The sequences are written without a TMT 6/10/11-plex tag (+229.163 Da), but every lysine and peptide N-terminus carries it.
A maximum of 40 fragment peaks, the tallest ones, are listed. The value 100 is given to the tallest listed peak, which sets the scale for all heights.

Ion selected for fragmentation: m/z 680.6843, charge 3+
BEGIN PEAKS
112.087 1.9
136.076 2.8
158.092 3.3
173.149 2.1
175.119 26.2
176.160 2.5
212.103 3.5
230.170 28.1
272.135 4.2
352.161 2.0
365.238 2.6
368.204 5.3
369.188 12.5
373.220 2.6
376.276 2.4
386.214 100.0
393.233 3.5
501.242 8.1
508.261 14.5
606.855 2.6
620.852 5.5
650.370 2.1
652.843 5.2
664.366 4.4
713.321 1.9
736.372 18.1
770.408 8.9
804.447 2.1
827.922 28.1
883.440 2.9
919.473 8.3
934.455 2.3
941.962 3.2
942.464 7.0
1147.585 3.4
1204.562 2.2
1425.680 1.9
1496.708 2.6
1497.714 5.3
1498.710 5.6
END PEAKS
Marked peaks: y3 (386.214); intact tag (230.170); b10^2 (827.922); y1 (175.119); b4 (736.372); b2 (508.261); y3-17 (369.188); b9^2 (770.408); y4 (501.242); b6^2 (620.852); y3-18 (368.204); y9^2 (652.843); b7^2 (664.366); y2-17 (272.135); internal-PN (212.103); b1 (393.233); y1-17 (158.092); b5 (883.440); Imm-Y (136.076); a1 (365.238); y6 (713.321); Imm-R-17 (112.087)
Leading candidate: YDLDFKSPDDPNR
Confidence: 99%
Modifications: only the fixed ones | Theoretical neutral mass: 2039.0366 Da | Error: -2.7 ppm | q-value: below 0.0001

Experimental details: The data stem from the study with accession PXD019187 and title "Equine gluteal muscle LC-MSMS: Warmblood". In terms of species, the sample is from Equus caballus. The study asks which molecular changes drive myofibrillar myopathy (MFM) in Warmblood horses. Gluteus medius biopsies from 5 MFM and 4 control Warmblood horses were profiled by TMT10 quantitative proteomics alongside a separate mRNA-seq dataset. Sample conditions: strain: Warmblood; material: gluteus medius muscle; mixed groups: myofibrillar myopathy and control horses in one TMT10 set; extract: RIPA buffer protein extract, tryptic peptides. Digestion was done with trypsin. The spectra were recorded on Q Exactive HF.